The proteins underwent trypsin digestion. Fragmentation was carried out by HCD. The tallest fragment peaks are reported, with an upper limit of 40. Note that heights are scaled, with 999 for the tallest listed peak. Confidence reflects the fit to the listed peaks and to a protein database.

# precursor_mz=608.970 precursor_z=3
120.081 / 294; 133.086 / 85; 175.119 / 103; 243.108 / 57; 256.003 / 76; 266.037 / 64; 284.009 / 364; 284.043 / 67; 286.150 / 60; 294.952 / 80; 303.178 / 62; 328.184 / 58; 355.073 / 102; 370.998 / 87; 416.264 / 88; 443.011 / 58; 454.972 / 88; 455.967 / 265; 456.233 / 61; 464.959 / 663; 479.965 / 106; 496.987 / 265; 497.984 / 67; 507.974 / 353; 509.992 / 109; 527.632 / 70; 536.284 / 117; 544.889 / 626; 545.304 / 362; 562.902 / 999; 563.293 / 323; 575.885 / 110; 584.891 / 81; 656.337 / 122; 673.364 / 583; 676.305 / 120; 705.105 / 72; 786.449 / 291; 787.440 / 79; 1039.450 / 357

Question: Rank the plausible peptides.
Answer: ERDQFFSELQEIQR
Assignment confidence: 0.99

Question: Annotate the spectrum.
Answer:
120.08  F immonium
175.12  y1
286.15  b2
303.18  y2
328.18  y5-H2O++
416.26  y3
545.30  y4
656.34  y5-NH3
673.36  y5
676.31  b5
786.45  y6
1039.45  b8

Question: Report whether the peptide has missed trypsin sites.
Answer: The peptide has 1, after R2.

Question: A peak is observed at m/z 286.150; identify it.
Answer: That peak, m/z 286.150, is b2: the first 2 residues (ER), charge 1+.

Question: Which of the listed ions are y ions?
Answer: y1, y2, y3, y4, y5 and y6.